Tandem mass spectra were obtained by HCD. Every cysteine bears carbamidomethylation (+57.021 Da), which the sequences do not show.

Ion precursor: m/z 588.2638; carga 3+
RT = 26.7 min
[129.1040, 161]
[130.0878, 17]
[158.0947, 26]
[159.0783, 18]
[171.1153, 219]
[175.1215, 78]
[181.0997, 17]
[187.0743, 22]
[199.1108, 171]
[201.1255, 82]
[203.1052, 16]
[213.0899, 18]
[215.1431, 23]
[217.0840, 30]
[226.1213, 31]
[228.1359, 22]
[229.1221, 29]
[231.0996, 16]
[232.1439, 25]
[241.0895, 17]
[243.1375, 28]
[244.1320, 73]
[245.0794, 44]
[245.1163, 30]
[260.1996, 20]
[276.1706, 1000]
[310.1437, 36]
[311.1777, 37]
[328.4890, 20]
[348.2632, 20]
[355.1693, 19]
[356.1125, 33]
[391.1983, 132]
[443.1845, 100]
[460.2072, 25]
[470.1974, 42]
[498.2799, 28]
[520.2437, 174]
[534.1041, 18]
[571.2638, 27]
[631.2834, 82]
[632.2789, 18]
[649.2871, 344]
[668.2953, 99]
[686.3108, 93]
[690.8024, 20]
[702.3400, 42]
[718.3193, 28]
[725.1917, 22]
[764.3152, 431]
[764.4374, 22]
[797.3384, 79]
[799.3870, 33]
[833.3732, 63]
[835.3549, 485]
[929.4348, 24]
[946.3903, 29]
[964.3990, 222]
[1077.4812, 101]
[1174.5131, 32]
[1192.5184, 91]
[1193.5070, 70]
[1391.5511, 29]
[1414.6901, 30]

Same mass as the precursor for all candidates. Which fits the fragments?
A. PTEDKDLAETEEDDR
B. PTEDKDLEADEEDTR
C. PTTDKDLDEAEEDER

PTEDKDLEADEEDTR, choice B. Matched b and y fragment ions: 12 for A, 16 for B and 3 for C.

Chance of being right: 0.99
Fragment assignments: y1 (175.1215); y2 (276.1706); y3 (391.1983); y4 (520.2437); y5 (649.2871); y6 (764.3152); y7 (835.3549); y8 (964.3990); y9 (1077.4812); y10 (1192.5184); y12^2 (718.3193); y14^2 (833.3732); b2 (199.1108); b4 (443.1845); b6 (686.3108); b7 (799.3870); y1-NH3 (158.0947); y5-H2O (631.2834); y8-H2O (946.3903); y10-H2O (1174.5131); b2-H2O (181.0997); b3-H2O (310.1437); b6-H2O (668.2953); a2 (171.1153); internal-AD-CO (159.0783); internal-AD (187.0743); internal-DL-CO (201.1255); internal-TE-CO (203.1052); internal-TE-H2O (213.0899); internal-LE-CO (215.1431); internal-DT (217.0840); internal-DL (229.1221); internal-TE (231.0996); internal-LE (243.1375); internal-DK (244.1320); internal-ED (245.0794)